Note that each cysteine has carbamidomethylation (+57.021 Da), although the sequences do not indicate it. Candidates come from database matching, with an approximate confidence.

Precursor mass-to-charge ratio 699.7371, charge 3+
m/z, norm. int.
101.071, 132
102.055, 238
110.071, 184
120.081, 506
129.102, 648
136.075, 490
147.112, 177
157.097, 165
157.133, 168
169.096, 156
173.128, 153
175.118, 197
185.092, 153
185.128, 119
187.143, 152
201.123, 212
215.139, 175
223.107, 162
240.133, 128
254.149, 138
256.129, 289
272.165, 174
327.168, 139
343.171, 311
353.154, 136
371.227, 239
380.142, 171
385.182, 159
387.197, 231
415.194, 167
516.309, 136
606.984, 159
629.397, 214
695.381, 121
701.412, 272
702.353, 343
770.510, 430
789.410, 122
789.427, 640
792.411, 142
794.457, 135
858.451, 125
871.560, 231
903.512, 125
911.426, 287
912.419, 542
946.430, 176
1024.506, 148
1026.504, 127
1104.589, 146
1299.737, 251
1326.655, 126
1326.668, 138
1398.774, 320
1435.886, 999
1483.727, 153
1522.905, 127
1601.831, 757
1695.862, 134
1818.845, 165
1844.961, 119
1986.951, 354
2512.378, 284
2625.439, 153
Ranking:
- SPAAFTSPPIGTVTPALKLTK	fairly confident
Molecular formula: C97H161N23O28 | Precursor error: +0.6 ppm | Intensity explained: 28% | Bond coverage: 8 of 20 | Source protein: Polymerase delta-interacting protein 3 (Poldip3, Q8BG81) | Taxon: Mus musculus | Order not fixed by the main ion series: S1-P2, F5-T6, P8-V13, P15-T20
Annotated peaks:
* 120.08 = imm F
* 129.10 = y1-H2O
* 147.11 = y1
* 157.10 = a2
* 185.09 = b2
* 240.13 = internal-PAA
* 256.13 = b3
* 327.17 = b4
* 371.23 = internal-IGTV
* 770.51 = y7
* 871.56 = y8
* 1435.89 = y14
* 1522.91 = y15

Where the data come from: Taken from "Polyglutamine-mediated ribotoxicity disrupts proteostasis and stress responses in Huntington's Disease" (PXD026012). The study covers Homo sapiens and Mus musculus. Recorded for this sample: method: HCD, Orbitrap MS/MS peak list (MaxQuant). The sample was digested using trypsin. Fragment m/z values are singly charged equivalents where a charge could be assigned, and as recorded otherwise.